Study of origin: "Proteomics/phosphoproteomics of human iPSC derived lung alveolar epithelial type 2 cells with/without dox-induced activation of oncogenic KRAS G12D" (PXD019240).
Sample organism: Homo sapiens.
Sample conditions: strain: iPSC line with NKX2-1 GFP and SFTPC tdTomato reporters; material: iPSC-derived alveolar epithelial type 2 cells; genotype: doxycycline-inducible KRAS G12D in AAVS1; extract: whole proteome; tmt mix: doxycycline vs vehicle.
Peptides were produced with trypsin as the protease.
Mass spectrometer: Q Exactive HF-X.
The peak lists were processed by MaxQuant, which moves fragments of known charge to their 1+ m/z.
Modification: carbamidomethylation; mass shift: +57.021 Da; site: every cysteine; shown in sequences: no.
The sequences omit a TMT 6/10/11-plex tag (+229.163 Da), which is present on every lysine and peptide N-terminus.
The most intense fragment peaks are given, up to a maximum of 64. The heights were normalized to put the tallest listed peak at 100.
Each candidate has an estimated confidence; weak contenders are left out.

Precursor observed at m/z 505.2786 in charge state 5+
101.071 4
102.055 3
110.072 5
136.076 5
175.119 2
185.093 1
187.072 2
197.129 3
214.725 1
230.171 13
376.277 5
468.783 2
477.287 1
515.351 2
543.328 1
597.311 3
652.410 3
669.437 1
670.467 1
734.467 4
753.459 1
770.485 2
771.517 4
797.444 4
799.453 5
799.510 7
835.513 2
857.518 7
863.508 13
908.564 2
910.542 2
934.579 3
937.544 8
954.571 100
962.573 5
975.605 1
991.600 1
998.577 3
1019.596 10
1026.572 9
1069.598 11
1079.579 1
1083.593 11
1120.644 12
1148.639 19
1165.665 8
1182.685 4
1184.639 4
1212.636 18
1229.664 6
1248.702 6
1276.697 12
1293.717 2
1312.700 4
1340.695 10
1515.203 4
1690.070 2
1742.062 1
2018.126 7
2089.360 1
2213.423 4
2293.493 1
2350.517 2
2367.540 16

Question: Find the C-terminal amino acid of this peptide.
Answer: Lysine, K.

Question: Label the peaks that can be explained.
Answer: 376.277: y1 +K, 669.437: y3 +HR, 770.485: y4 +T, 857.518: y5 +S, 954.571: y6 +P, 1069.598: y7 +D, 1182.685: y8 +I, 734.467: b2 +M(+15.99)K, 863.508: b3 +E, 1026.572: b4 +Y, 1083.593: b5 +G, 1212.636: b6 +E, 1340.695: b7 +Q, 515.351: y2-17, 652.410: y3-17, 753.459: y4-17, 937.544: y6-17, 468.783: y6-18(2+), 1165.665: y8-17, 1293.717: y9-17, 670.467: b2-64, 799.510: b3-64, 962.573: b4-64, 1019.596: b5-64, 1148.639: b6-64, 1276.697: b7-64, 835.513: a3, 998.577: a4, 1184.639: a6, 1312.700: a7, 185.093: PS internal, 187.072: GE internal, 101.071: imm Q, 102.055: imm E, 110.072: imm H, 136.076: imm Y, 230.171: whole tag

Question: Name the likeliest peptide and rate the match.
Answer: M(+15.99)KEYGEQIDPSTHRK
Match confidence: secure

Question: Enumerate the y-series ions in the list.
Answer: y1, y3, y4, y5, y6, y7 and y8.

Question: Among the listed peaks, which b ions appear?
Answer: b2, b3, b4, b5, b6 and b7.

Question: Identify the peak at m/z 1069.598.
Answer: Ion y7 is the peak at m/z 1069.598: the last 7 residues (DPSTHRK), charge 1+.

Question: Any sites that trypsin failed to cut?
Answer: 2: after K2 and R14.